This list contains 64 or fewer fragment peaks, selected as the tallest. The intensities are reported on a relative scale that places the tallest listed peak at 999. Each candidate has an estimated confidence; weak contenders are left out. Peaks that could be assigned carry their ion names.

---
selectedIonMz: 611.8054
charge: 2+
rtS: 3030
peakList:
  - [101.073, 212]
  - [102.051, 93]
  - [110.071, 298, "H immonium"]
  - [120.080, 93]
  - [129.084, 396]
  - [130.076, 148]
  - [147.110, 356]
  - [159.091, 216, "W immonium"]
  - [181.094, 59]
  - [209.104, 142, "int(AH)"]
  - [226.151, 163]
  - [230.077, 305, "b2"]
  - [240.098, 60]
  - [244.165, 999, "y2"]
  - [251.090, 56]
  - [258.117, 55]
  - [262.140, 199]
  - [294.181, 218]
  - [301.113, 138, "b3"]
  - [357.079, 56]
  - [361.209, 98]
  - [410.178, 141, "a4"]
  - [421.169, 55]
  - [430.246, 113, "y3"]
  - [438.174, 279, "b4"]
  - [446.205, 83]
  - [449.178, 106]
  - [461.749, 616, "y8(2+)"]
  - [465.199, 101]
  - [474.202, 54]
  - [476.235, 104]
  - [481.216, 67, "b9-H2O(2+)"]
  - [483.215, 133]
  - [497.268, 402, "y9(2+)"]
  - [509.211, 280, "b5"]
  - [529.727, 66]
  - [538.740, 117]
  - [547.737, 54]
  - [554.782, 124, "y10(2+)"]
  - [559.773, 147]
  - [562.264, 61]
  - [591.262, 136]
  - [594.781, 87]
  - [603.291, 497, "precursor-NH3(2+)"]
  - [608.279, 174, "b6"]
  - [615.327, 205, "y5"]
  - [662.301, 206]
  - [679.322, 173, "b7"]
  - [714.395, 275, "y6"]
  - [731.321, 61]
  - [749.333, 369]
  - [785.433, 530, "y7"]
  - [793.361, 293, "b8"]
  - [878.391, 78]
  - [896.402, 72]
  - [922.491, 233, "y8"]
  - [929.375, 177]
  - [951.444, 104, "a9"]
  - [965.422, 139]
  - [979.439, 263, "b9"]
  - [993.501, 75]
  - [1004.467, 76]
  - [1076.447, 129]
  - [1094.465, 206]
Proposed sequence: NDAHAVANWPK (fairly high)
Modified residues: none
Elemental formula: C54H79N17O16
Calculated monoisotopic mass: 1221.5891 Da
Precursor mass error: +5.9 ppm
Share of listed intensity explained: 57%
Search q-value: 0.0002
Species: Heligmosomoides polygyrus
Observed mass: 1221.596 Da
Termini: one end was not made by the enzyme
Order taken from the database: P10-K11

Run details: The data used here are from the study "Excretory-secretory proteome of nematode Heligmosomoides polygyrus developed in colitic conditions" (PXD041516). The specimen is from Heligmosomoides polygyrus bakeri. Recorded for this sample: material: excretory-secretory products; time: L4 stage (6 days post infection). Proteolytic enzyme: trypsin. Note that the instrument was LTQ Orbitrap Elite.